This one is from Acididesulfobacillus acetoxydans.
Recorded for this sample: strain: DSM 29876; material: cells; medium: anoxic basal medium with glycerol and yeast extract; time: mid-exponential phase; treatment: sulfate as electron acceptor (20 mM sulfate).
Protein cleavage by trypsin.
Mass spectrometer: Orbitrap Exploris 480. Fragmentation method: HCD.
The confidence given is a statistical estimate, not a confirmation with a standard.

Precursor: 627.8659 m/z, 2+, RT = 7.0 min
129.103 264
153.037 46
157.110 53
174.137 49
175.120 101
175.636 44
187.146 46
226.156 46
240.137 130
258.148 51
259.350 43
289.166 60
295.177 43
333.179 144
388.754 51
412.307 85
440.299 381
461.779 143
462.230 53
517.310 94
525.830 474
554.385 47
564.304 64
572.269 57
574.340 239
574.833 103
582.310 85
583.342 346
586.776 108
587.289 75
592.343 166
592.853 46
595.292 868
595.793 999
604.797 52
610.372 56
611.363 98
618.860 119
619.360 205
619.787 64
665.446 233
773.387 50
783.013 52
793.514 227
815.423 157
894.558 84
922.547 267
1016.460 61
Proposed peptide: RLAVPKQEKDA
Probability: 99%
PTMs: none; Formula: C54H95N17O17; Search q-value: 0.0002; Source protein: Uncharacterized protein (DEACI_1824, A0A8S0WXV8); Precursor neutral mass: 1253.717 Da; Residues the ladder does not order: R1-V4, P5-K6
Fragment assignments: PK internal 226.156, EK-H2O internal 240.137, EK internal 258.148, y(3) 333.179, a(4) 412.307, b(4) 440.299, b(8)²⁺ 461.779, y(4) 462.230, b(9)-NH3²⁺ 517.310, b(9)²⁺ 525.830, y(5)-H2O 572.269, b(10)-H2O²⁺ 574.340, b(10)-NH3²⁺ 574.833, b(10)²⁺ 583.342, parent-H2O²⁺ 618.860, parent-NH3²⁺ 619.360, b(6) 665.446, b(7) 793.514, y(7) 815.423, a(8) 894.558, b(8) 922.547